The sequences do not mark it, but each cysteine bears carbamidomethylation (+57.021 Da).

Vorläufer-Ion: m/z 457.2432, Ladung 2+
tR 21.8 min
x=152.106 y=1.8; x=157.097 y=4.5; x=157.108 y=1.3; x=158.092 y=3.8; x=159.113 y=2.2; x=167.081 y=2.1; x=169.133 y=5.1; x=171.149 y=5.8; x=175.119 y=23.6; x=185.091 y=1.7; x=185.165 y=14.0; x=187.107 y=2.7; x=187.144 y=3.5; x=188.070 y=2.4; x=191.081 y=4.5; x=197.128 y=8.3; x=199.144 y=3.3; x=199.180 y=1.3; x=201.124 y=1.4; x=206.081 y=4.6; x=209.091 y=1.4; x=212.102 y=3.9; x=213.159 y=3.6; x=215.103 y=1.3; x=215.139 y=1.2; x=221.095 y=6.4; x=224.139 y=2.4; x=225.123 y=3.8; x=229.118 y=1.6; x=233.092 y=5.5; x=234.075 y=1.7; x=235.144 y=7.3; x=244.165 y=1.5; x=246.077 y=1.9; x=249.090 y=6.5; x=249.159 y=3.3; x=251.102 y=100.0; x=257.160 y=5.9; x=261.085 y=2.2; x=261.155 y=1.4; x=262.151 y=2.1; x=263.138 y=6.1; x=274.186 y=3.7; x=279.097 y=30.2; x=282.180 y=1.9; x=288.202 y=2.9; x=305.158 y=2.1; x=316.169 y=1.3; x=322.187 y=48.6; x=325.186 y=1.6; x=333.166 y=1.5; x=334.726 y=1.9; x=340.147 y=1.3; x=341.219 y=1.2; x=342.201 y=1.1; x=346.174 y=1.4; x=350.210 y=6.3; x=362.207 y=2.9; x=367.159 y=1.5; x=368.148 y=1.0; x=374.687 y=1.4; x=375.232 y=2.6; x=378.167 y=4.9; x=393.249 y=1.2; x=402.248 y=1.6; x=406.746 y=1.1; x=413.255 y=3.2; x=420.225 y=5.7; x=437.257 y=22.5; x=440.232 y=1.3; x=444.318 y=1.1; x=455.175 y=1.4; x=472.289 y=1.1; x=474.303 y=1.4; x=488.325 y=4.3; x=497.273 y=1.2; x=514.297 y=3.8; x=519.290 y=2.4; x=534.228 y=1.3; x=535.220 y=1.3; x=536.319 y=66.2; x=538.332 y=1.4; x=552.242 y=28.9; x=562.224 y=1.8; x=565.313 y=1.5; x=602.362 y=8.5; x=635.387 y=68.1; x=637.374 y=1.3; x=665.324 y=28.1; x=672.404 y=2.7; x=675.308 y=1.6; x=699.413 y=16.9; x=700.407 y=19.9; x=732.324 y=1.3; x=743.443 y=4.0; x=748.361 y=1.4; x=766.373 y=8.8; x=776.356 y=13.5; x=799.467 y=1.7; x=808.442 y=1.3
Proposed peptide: DYVVYVR
Reliability: 75%
Alternative assignments: YDVVYVR (confidence 20%)
Observed mass: 912.472 Da
Fragment matches (top candidate): y1-H2O 157.11, y1-NH3 158.09, int. VV-CO 171.15, y1 175.12, int. VV 199.14, int. YV-CO 235.14, a2 251.10, y2-NH3 257.16, b2-H2O 261.09, int. YV 263.14, y2 274.19, b2 279.10, int. YVV 362.21, b3 378.17, y3-NH3 420.23, y4-NH3 519.29, y4 536.32, y5 635.39

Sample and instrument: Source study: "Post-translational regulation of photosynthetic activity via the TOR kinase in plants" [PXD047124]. The sample derives from Nicotiana benthamiana. Conditions of this sample: material: leaf; treatment: biotin labelling; extract: streptavidin enrichment of biotinylated proteins. Proteins were proteolysed with trypsin. Spectra from Q Exactive, fragmentation method HCD.